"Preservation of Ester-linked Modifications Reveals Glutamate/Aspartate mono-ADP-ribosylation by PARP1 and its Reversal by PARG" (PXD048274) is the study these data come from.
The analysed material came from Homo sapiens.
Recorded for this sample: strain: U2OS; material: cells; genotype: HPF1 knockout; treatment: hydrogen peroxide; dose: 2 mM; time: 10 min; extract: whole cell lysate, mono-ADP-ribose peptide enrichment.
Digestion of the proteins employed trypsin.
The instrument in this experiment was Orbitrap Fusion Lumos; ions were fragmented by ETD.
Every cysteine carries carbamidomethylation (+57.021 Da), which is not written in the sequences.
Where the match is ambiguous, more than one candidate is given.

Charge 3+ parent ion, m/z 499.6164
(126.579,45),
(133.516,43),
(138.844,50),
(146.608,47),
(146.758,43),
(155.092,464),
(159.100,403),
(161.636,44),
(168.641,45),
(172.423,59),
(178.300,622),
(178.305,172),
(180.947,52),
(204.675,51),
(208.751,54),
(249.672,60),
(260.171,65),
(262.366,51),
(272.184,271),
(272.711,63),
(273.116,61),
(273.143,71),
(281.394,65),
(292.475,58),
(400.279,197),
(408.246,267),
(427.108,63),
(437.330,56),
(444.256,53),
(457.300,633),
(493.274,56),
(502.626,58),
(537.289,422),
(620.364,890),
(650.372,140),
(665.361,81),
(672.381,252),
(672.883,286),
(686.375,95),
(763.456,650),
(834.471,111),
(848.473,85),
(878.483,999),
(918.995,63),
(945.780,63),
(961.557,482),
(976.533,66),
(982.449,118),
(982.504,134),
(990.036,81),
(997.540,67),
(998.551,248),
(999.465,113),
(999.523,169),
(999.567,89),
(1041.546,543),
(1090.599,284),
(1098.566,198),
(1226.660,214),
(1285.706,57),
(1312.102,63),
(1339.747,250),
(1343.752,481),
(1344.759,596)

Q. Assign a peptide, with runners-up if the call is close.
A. HRPELIDYGKLR
Confidence: 0.99

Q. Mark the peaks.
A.
z1 159.100
z2 272.184
z3 400.279
z4 457.300
z5 620.364
z7 848.473
z8 961.557
z9 1090.599
z11 1343.752
z11^2+ 672.381
c1 155.092
c3 408.246
c4 537.289
c5 650.372
c6 763.456
c7 878.483
c8 1041.546
c9 1098.566
c10 1226.660
c11 1339.747
z11+H 1344.759
z11^2+ isotope 672.883